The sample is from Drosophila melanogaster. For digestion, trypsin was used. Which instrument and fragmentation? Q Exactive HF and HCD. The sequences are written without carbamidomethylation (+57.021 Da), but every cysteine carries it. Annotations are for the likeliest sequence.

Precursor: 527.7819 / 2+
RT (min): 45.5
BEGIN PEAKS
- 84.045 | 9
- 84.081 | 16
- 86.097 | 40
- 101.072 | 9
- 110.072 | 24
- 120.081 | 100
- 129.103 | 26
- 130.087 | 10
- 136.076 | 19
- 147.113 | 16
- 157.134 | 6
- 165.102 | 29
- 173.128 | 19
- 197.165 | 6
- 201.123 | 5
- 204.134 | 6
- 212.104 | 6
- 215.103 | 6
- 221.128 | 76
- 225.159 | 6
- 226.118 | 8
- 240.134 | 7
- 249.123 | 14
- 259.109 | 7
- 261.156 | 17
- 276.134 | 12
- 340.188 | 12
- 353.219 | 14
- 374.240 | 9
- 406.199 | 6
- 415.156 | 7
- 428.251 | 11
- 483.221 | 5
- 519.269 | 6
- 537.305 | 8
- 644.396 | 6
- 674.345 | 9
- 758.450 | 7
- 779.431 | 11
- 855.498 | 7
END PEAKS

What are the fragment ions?
147.113: y1 +K
261.156: y2 +N
374.240: y3 +L
537.305: y4 +Y
779.431: y6 +EL
276.134: b2 +FQ
129.103: y1-H2O
130.087: y1-NH3
259.109: b2-NH3
519.269: precursor-NH3(2+)
406.199: int(ELY)
84.045: immonium E-H2O
84.081: immonium K-NH3
86.097: immonium L/I
101.072: immonium Q
120.081: immonium F
136.076: immonium Y

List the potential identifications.
FQELYLNK (secure)